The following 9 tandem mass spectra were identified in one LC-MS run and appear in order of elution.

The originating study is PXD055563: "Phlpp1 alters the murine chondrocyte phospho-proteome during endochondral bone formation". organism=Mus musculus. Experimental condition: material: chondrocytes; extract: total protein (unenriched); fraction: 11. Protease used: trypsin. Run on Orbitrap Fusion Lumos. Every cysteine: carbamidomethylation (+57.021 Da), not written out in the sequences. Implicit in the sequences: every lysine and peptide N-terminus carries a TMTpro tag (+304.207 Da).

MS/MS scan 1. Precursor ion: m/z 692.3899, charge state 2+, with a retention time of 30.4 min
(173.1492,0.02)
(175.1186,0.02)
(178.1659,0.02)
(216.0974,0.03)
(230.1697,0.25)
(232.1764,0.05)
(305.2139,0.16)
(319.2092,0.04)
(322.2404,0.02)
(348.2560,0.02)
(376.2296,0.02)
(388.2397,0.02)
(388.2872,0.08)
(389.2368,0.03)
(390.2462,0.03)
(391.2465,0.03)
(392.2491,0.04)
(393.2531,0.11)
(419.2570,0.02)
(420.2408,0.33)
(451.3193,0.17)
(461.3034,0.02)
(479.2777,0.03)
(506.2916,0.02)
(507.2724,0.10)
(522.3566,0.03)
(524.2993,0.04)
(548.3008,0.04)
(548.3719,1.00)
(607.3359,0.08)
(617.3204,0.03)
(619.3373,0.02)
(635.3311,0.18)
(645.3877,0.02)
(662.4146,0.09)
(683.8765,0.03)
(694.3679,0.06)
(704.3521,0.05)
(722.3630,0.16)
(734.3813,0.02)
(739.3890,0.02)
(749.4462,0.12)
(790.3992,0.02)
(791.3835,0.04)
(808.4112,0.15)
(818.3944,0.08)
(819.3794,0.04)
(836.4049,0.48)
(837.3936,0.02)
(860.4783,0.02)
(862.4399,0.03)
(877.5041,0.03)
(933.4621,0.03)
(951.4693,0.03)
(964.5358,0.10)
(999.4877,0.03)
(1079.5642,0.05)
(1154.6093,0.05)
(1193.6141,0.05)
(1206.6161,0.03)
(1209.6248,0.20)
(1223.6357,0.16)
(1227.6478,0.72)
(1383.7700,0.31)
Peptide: DSQSNPK - high
Error: +0.1 ppm | Matched intensity: 62% | Bonds covered: 6 of 6 | Source protein: Growth factor receptor-bound protein 10 (Grb10, Q60760) | Taxon: Mus musculus
Matched peaks:
m/z 216.0974: SQ internal
m/z 305.2139: intact tag
m/z 392.2491: a1
m/z 420.2408: b1
m/z 451.3193: y1
m/z 479.2777: a2
m/z 507.2724: b2
m/z 548.3719: y2
m/z 607.3359: a3
m/z 617.3204: b3-H2O
m/z 635.3311: b3
m/z 645.3877: y3-NH3
m/z 662.4146: y3
m/z 683.8765: p-NH3++
m/z 694.3679: a4
m/z 704.3521: b4-H2O
m/z 722.3630: b4
m/z 749.4462: y4
m/z 808.4112: a5
m/z 818.3944: b5-H2O
m/z 819.3794: b5-NH3
m/z 836.4049: b5
m/z 860.4783: y5-NH3
m/z 877.5041: y5
m/z 933.4621: b6
m/z 964.5358: y6
m/z 1383.7700: p

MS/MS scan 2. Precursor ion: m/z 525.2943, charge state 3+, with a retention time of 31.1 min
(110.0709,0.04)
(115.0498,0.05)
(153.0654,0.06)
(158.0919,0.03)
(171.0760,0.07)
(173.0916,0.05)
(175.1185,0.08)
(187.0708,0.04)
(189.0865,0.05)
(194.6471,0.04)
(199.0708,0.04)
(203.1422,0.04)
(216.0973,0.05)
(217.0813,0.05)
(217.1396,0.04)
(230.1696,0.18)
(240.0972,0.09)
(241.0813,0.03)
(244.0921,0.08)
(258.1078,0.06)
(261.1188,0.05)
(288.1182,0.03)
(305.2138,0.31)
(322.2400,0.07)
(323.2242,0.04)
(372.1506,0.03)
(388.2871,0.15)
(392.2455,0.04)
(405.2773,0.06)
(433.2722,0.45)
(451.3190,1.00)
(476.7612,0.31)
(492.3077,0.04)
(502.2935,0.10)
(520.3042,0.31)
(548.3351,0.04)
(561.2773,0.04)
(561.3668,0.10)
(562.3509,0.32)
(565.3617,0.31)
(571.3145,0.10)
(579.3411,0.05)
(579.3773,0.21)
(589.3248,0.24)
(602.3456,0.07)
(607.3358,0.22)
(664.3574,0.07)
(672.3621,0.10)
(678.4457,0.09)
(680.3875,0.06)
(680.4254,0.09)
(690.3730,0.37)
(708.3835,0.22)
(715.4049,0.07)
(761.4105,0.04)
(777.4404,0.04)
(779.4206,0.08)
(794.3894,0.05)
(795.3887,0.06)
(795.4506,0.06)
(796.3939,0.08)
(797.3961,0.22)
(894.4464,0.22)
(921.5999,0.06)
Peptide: QSSTADTQK - high
Error: +0.4 ppm | Matched intensity: 63% | Bonds covered: 8 of 8 | Source protein: Nuclear mitotic apparatus protein 1 (Numa1, E9Q7G0) | Taxon: Mus musculus
Matched peaks:
m/z 171.0760: ST-H2O internal
m/z 173.0916: TA internal
m/z 187.0708: AD internal
m/z 189.0865: ST internal
m/z 199.0708: DT-H2O internal
m/z 217.0813: DT internal
m/z 288.1182: TAD internal
m/z 305.2138: intact tag
m/z 405.2773: a1
m/z 433.2722: b1
m/z 451.3190: y1
m/z 492.3077: a2
m/z 502.2935: b2-H2O
m/z 520.3042: b2
m/z 561.3668: y2-H2O
m/z 562.3509: y2-NH3
m/z 579.3411: a3
m/z 579.3773: y2
m/z 589.3248: b3-H2O
m/z 607.3358: b3
m/z 680.3875: a4
m/z 680.4254: y3
m/z 690.3730: b4-H2O
m/z 708.3835: b4
m/z 761.4105: b5-H2O
m/z 777.4404: y4-H2O
m/z 779.4206: b5
m/z 795.4506: y4
m/z 894.4464: b6

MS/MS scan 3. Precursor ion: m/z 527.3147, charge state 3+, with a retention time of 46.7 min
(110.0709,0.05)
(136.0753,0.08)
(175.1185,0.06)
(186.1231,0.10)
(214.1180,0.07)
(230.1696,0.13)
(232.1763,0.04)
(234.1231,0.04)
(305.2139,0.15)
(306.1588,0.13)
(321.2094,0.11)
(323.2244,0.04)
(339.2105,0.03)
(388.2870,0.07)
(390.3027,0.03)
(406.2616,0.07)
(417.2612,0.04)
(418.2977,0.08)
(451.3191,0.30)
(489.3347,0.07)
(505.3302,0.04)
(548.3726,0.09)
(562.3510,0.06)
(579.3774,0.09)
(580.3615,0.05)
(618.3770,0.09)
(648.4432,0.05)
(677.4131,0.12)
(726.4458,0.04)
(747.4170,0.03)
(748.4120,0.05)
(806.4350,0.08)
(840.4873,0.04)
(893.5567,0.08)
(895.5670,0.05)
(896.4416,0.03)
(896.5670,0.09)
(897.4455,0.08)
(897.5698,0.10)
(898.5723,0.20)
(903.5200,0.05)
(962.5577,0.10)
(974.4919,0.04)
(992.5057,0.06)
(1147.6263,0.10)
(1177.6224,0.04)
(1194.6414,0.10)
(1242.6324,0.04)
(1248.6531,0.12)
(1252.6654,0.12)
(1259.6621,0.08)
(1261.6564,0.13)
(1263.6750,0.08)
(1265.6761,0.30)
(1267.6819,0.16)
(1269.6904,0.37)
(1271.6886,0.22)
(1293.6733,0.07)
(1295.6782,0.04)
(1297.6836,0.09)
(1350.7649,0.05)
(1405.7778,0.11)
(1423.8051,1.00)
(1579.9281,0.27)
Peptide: LAEERPEK - high
Error: -0.2 ppm | Matched intensity: 21% | Bonds covered: 7 of 7 | Source protein: Nuclear speckle splicing regulatory protein 1 (Nsrp1, Q5NCR9) | Taxon: Mus musculus
Matched peaks:
m/z 305.2139: intact tag
m/z 339.2105: y3++
m/z 390.3027: a1
m/z 417.2612: y4++
m/z 418.2977: b1
m/z 451.3191: y1
m/z 489.3347: b2
m/z 562.3510: y2-H2O
m/z 580.3615: y2
m/z 618.3770: b3
m/z 677.4131: y3
m/z 747.4170: b4
m/z 903.5200: b5
m/z 962.5577: y5
m/z 1579.9281: p

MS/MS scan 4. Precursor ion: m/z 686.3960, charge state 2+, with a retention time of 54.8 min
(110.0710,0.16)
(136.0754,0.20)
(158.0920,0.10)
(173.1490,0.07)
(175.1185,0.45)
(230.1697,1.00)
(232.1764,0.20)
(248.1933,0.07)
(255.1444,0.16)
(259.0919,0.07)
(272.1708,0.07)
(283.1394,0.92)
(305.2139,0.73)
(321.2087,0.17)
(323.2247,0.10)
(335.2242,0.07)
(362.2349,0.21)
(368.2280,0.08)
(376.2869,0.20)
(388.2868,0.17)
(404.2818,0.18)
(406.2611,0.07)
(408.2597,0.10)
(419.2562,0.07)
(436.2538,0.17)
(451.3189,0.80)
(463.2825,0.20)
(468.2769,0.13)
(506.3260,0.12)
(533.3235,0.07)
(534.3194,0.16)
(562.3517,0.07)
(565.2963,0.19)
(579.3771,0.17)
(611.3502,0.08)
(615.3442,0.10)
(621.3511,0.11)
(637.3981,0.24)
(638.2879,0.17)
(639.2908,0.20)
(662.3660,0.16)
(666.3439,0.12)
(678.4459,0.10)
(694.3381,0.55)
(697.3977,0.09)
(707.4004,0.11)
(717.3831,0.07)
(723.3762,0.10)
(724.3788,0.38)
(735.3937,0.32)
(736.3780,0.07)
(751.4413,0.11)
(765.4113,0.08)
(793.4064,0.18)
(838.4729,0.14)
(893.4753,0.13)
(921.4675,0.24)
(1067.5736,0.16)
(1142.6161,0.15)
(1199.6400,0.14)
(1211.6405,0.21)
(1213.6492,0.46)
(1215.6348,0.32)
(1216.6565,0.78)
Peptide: GTASNWK - high
Error: -2.1 ppm | Matched intensity: 27% | Bonds covered: 6 of 6 | Source protein: Transcriptional repressor p66 alpha (Gatad2a, Q8CHY6) | Taxon: Mus musculus
Matched peaks:
m/z 305.2139: intact tag
m/z 362.2349: b1
m/z 451.3189: y1
m/z 463.2825: b2
m/z 506.3260: a3
m/z 534.3194: b3
m/z 621.3511: b4
m/z 637.3981: y2
m/z 707.4004: a5
m/z 717.3831: b5-H2O
m/z 735.3937: b5
m/z 751.4413: y3
m/z 838.4729: y4
m/z 893.4753: a6
m/z 921.4675: b6

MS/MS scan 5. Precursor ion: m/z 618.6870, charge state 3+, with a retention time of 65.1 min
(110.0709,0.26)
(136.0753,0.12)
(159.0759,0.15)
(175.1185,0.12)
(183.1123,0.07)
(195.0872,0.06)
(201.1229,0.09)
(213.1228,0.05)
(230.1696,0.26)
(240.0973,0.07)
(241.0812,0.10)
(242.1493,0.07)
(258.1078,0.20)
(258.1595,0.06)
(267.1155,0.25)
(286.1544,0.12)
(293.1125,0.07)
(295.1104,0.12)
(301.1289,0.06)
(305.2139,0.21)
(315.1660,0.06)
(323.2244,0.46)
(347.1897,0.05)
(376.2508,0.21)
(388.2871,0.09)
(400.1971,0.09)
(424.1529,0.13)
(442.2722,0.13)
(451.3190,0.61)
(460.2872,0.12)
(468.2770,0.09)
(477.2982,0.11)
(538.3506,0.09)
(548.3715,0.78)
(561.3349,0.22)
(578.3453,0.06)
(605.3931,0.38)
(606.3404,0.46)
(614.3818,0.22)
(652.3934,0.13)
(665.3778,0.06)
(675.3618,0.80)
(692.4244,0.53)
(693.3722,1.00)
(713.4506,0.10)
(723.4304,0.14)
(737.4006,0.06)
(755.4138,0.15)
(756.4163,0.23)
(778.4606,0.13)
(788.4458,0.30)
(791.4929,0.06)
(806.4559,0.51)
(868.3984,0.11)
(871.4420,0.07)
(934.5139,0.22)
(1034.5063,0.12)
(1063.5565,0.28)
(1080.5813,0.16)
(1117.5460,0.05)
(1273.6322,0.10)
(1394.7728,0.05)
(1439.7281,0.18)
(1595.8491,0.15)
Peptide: ATESLQEVSGPK - high
Error: +0.0 ppm | Matched intensity: 57% | Bonds covered: 11 of 11 | Source protein: Oxidation resistance protein 1 (Oxr1, Q4KMM3) | Taxon: Mus musculus
Matched peaks:
m/z 183.1123: SL-H2O internal
m/z 201.1229: SL internal
m/z 240.0973: QE-H2O internal
m/z 242.1493: LQ internal
m/z 258.1078: QE internal
m/z 305.2139: intact tag
m/z 376.2508: b1
m/z 451.3190: y1
m/z 477.2982: b2
m/z 548.3715: y2
m/z 578.3453: a3
m/z 605.3931: y3
m/z 606.3404: b3
m/z 665.3778: a4
m/z 675.3618: b4-H2O
m/z 692.4244: y4
m/z 693.3722: b4
m/z 778.4606: a5
m/z 788.4458: b5-H2O
m/z 791.4929: y5
m/z 806.4559: b5
m/z 934.5139: b6
m/z 1063.5565: b7

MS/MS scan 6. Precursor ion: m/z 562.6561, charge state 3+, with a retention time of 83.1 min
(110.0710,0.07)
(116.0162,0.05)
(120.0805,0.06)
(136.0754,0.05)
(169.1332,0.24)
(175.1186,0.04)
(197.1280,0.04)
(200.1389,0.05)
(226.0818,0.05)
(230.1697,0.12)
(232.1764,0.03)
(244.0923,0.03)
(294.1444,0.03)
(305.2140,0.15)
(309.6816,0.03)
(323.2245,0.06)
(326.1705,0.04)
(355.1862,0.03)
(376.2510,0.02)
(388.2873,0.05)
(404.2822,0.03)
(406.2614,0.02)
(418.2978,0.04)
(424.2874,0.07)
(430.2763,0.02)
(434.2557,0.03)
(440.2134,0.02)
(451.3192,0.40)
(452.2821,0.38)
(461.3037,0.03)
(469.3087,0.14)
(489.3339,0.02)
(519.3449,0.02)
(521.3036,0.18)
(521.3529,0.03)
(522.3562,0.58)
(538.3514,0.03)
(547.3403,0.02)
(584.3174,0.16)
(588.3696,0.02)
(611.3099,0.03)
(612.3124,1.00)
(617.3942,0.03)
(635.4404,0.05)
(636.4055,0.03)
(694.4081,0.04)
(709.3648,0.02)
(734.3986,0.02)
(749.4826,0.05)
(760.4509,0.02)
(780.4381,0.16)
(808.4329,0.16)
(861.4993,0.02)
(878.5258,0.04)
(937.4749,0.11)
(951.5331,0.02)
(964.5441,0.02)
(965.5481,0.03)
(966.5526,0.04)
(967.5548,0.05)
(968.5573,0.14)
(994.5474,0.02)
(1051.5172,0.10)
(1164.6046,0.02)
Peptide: FCPVENIAK - high
Error: -0.2 ppm | Matched intensity: 69% | Bonds covered: 8 of 8 | Source protein: Mitochondrial-processing peptidase subunit alpha (Pmpca, Q9DC61) | Taxon: Mus musculus
Matched peaks:
m/z 120.0805: immonium F
m/z 169.1332: PV-CO internal
m/z 197.1280: PV internal
m/z 226.0818: EN-H2O internal
m/z 244.0923: EN internal
m/z 305.2140: intact tag
m/z 326.1705: PVE internal
m/z 424.2874: a1
m/z 440.2134: PVEN internal
m/z 451.3192: y1
m/z 452.2821: b1
m/z 522.3562: y2
m/z 584.3174: a2
m/z 612.3124: b2
m/z 635.4404: y3
m/z 709.3648: b3
m/z 749.4826: y4
m/z 780.4381: a4
m/z 808.4329: b4
m/z 861.4993: y5-NH3
m/z 878.5258: y5
m/z 937.4749: b5
m/z 1051.5172: b6
m/z 1164.6046: b7

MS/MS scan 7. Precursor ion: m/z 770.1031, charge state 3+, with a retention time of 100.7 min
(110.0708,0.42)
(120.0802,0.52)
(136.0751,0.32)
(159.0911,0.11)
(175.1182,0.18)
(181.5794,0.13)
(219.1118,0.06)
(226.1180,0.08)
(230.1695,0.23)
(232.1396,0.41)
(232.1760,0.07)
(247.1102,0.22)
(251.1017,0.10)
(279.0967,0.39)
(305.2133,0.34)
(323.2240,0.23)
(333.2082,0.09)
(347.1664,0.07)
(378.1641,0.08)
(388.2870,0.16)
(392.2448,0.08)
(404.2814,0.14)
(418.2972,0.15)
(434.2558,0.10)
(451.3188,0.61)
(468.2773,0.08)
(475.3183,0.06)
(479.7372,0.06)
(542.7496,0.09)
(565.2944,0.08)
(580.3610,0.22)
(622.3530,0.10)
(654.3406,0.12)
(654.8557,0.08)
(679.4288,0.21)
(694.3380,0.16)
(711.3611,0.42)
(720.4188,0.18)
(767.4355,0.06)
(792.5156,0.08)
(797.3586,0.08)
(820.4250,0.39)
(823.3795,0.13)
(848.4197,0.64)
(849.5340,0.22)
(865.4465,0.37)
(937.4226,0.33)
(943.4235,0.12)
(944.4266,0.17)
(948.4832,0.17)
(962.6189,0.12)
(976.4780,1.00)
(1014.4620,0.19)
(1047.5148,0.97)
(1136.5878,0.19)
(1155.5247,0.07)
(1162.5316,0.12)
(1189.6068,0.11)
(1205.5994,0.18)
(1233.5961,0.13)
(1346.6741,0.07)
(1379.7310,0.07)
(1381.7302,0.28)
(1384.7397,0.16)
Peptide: YGEGHQAWIIGIVEK - high
Error: +0.1 ppm | Matched intensity: 51% | Bonds covered: 13 of 14 | Source protein: Selenide, water dikinase 1 (Sephs1, Q8BH69) | Taxon: Mus musculus
Matched peaks:
m/z 110.0708: immonium H
m/z 136.0751: immonium Y
m/z 159.0911: immonium W
m/z 305.2133: intact tag
m/z 451.3188: y1
m/z 468.2773: b1
m/z 479.7372: b6-H2O++
m/z 580.3610: y2
m/z 654.3406: b3
m/z 679.4288: y3
m/z 711.3611: b4
m/z 792.5156: y4
m/z 820.4250: a5
m/z 848.4197: b5
m/z 849.5340: y5
m/z 948.4832: a6
m/z 962.6189: y6
m/z 976.4780: b6
m/z 1047.5148: b7
m/z 1205.5994: a8
m/z 1233.5961: b8
m/z 1346.6741: b9

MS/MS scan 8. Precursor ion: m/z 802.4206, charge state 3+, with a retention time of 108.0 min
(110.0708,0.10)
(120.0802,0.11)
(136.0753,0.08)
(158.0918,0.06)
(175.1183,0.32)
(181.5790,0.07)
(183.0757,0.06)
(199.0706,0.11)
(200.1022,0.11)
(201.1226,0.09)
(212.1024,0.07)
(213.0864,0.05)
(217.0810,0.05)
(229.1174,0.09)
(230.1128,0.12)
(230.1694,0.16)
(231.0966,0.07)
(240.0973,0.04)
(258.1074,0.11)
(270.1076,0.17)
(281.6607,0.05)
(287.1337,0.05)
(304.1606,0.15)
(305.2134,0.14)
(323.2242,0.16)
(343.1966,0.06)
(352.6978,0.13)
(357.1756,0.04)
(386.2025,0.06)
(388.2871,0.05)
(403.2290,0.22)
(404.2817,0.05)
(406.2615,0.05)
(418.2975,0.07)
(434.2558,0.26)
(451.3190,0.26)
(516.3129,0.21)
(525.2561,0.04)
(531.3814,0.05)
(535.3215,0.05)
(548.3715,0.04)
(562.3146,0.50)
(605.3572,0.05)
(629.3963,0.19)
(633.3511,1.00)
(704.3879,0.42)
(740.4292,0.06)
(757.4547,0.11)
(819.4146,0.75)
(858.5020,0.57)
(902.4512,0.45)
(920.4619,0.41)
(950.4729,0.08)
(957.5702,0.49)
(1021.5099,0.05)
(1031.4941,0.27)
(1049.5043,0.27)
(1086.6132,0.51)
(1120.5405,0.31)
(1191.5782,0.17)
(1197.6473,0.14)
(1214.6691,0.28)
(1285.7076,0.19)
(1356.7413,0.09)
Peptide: EQAADTEAAQEVTQLLVER - high
Error: -0.3 ppm | Matched intensity: 85% | Bonds covered: 18 of 18 | Source protein: AP-3 complex subunit delta-1 (Ap3d1, O54774) | Taxon: Mus musculus
Matched peaks:
m/z 158.0918: y1-NH3
m/z 175.1183: y1
m/z 199.0706: DT-H2O internal
m/z 200.1022: QA internal
m/z 201.1226: VT internal
m/z 212.1024: TQ-H2O internal
m/z 213.0864: TE-H2O internal
m/z 217.0810: DT internal
m/z 229.1174: EV internal
m/z 230.1128: TQ internal
m/z 231.0966: TE internal
m/z 240.0973: QE-H2O internal
m/z 258.1074: QE internal
m/z 287.1337: y2-NH3
m/z 304.1606: y2
m/z 305.2134: intact tag
m/z 343.1966: TQL internal
m/z 357.1756: QEV internal
m/z 386.2025: y3-NH3
m/z 403.2290: y3
m/z 406.2615: a1
m/z 434.2558: b1
m/z 516.3129: y4
m/z 562.3146: b2
m/z 605.3572: a3
m/z 629.3963: y5
m/z 633.3511: b3
m/z 704.3879: b4
m/z 740.4292: y6-NH3
m/z 757.4547: y6
m/z 819.4146: b5
m/z 858.5020: y7
m/z 902.4512: b6-H2O
m/z 920.4619: b6
m/z 957.5702: y8
m/z 1021.5099: a7
m/z 1031.4941: b7-H2O
m/z 1049.5043: b7
m/z 1086.6132: y9
m/z 1120.5405: b8
m/z 1191.5782: b9
m/z 1197.6473: y10-NH3
m/z 1214.6691: y10
m/z 1285.7076: y11
m/z 1356.7413: y12

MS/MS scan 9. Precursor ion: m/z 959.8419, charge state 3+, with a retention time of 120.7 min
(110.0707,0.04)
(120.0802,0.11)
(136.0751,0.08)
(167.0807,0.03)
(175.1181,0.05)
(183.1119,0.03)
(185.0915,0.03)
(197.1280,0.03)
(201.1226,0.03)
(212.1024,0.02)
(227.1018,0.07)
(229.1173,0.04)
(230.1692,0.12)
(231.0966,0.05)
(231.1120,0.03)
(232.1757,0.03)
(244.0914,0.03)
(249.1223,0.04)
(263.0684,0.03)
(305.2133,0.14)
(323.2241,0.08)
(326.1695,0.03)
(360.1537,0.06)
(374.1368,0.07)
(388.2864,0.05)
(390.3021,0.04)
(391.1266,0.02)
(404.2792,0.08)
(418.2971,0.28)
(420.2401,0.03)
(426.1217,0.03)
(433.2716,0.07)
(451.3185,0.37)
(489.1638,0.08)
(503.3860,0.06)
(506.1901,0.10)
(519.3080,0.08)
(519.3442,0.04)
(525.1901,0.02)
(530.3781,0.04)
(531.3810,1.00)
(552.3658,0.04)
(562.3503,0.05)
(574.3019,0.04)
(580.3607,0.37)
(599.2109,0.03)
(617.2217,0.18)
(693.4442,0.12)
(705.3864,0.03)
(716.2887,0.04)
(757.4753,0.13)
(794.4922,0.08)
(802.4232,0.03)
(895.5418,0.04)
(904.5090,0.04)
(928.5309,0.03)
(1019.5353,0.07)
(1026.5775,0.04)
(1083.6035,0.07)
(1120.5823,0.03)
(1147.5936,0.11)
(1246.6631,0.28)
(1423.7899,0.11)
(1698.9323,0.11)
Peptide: LIPEM[+15.9949]DQVFTEVEMTTLEK - high
Error: -0.3 ppm | Matched intensity: 72% | Bonds covered: 13 of 18 | Source protein: Hypoxia up-regulated protein 1 (Hyou1, Q9JKR6) | Taxon: Mus musculus
Matched peaks:
m/z 120.0802: immonium F
m/z 201.1226: EV-CO internal
m/z 227.1018: PE internal
m/z 229.1173: EV internal
m/z 231.0966: TE internal
m/z 231.1120: FT-H2O internal
m/z 244.0914: DQ internal
m/z 249.1223: FT internal
m/z 263.0684: M[+15.9949]D internal
m/z 305.2133: intact tag
m/z 374.1368: PEM[+15.9949] internal
m/z 390.3021: a1
m/z 391.1266: M[+15.9949]DQ internal
m/z 418.2971: b1
m/z 451.3185: y1
m/z 489.1638: PEM[+15.9949]D internal
m/z 503.3860: a2
m/z 531.3810: b2
m/z 562.3503: y2-H2O
m/z 580.3607: y2
m/z 617.2217: PEM[+15.9949]DQ internal
m/z 693.4442: y3
m/z 716.2887: PEM[+15.9949]DQV internal
m/z 757.4753: b4
m/z 794.4922: y4
m/z 895.5418: y5
m/z 904.5090: b5
m/z 1019.5353: b6
m/z 1026.5775: y6
m/z 1083.6035: b7-CH4SO
m/z 1147.5936: b7
m/z 1246.6631: b8